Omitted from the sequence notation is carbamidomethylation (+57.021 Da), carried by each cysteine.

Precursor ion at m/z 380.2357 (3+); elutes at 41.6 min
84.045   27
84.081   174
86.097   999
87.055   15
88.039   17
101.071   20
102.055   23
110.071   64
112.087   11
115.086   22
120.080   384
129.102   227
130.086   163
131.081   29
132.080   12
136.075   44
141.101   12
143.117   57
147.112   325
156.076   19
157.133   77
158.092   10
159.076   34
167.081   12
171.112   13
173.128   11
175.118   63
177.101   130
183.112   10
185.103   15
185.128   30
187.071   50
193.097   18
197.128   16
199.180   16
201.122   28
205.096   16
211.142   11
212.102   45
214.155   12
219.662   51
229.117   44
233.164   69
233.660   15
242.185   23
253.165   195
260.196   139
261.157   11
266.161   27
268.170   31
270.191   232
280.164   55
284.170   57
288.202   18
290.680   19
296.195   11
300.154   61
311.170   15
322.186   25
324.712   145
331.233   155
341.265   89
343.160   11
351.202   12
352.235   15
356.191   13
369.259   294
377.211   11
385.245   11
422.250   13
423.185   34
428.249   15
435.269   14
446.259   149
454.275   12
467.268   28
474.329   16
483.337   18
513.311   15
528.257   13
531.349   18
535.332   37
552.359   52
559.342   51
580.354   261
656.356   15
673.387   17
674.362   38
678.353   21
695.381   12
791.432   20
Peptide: IRVPNLDALK
Probability: 99%
Mods: none; Elemental formula: C51H91N15O14; Intensity explained: 69%; Backbone bonds with an ion: 9 of 9; Organism: Phaeodactylum tricornutum; Measured neutral mass: 1137.685 Da; Residues the ladder does not order: none
Ions assigned:
147.112 y1
260.196 y2
331.233 y3
446.259 y4
559.342 y5
673.387 y6
513.311 y9++
270.191 b2
369.259 b3
233.660 b4++
580.354 b5
290.680 b5++
129.102 y1-H2O
130.086 y1-NH3
242.185 y2-H2O
428.249 y4-H2O
656.356 y6-NH3
377.211 y7-NH3++
253.165 b2-NH3
352.235 b3-NH3
791.432 b7-NH3
341.265 a3
552.359 a5
157.133 internal AL-CO
159.076 internal DA-CO
185.128 internal AL
187.071 internal DA
197.128 internal VP
201.122 internal LD-CO
212.102 internal PN
229.117 internal LD
300.154 internal LDA
311.170 internal VPN
343.160 internal NLD
467.268 internal RVPN
84.081 imm. K-NH3
86.097 imm. L/I
87.055 imm. N
88.039 imm. D
112.087 imm. R-NH3

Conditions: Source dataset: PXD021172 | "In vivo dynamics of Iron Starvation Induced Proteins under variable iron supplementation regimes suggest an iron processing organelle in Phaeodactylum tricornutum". The sample was obtained from Phaeodactylum tricornutum. The peptides result from digestion with trypsin. Run on Q Exactive Plus.